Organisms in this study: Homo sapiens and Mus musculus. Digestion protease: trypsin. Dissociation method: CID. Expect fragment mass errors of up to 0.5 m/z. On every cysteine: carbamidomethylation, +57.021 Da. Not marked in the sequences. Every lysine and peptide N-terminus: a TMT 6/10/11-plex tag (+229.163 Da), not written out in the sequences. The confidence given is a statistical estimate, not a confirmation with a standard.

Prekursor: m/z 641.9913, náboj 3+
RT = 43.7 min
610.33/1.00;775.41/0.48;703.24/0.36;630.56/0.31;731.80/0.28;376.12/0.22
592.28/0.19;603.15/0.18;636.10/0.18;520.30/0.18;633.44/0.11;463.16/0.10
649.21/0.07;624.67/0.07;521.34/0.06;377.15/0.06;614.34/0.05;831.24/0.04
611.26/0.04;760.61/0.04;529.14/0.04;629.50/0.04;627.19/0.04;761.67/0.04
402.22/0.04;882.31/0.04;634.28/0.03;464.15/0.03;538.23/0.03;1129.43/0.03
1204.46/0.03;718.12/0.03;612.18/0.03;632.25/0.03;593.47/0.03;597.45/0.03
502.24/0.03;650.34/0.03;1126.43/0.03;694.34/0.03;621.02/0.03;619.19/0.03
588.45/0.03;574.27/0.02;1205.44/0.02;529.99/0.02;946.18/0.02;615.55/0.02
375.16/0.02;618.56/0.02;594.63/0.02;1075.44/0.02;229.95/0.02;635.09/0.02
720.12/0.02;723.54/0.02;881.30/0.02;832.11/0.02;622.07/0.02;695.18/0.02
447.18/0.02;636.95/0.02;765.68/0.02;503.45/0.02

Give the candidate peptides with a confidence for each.
TGGEGSLDEEAEGSK, secure, 99%

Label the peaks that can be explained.
376.12 is y1 | 463.16 is y2 | 520.30 is y3 | 649.21 is y4 | 574.27 is b4 | 1075.44 is b9 | 1204.46 is b10 | 502.24 is y3-H2O | 632.25 is y4-NH3 | 529.14 is b9-H2O++ | 603.15 is a5 or b10++ | 703.24 is b12++ or y5-NH3 | 636.10 is precursor-H2O+++ | 377.15 is y1 isotope | 464.15 is y2 isotope | 521.34 is y3 isotope | 650.34 is y4 isotope | 1205.44 is b10 isotope

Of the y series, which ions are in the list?
y1, y2, y3 and y4.

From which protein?
Paralemmin-3 (Palm3, A2TJV2, Mus musculus), residues 560 to 574.

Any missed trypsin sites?
Missed cleavages: none.

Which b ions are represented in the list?
b4, b9 and b10.